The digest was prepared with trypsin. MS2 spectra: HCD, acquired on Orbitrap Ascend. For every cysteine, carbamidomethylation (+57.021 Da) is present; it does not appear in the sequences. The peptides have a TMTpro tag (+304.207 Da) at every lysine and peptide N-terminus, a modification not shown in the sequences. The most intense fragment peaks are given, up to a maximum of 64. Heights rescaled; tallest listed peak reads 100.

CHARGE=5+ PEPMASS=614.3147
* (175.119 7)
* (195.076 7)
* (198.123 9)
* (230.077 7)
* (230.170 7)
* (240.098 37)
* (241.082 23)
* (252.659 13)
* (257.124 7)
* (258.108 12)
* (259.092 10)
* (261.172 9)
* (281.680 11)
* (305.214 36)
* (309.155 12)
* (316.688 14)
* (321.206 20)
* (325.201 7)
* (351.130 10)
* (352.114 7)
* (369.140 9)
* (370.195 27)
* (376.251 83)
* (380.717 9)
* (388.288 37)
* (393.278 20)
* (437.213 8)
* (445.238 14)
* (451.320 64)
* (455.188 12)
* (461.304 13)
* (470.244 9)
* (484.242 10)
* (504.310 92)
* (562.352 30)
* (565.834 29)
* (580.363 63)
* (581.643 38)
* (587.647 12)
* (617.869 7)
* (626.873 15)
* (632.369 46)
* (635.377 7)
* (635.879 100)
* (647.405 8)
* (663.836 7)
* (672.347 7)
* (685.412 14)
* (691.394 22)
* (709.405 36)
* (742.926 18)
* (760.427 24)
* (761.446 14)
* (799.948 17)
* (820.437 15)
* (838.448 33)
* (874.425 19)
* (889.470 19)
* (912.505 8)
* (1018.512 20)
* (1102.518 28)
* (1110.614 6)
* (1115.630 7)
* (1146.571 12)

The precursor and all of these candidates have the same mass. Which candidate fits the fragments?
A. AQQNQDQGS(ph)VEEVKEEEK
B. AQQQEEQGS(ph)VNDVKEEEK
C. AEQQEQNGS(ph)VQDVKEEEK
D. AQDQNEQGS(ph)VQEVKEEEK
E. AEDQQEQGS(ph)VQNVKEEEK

Result: B, AQQQEEQGS(ph)VNDVKEEEK. Ion types: b and y; matched: 9 for A, 15 for B, 9 for C, 8 for D and 7 for E.

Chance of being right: 99%
Fragment ions: 635.879: y5²⁺, 504.310: b2, 376.251: b1, 451.320: y1, 580.363: y2, 632.369: b3, 240.098: internal QE-H2O, 305.214: tag ion, 709.405: y3, 838.448: y4, 562.352: y2-H2O, 760.427: b4, 241.082: internal EE-H2O, 691.394: y3-H2O, 1018.512: b6, 889.470: b5, 742.926: y7²⁺, 799.948: y8²⁺, 820.437: y4-H2O, 626.873: y5-H2O²⁺, 685.412: y6²⁺, 761.446: internal NDVK, 1146.571: b7, 258.108: internal QE, 281.680: y2-H2O²⁺, 259.092: internal EE, 647.405: internal DVK, 912.505: y11-H3PO4²⁺, 257.124: internal QQ, 230.077: internal ND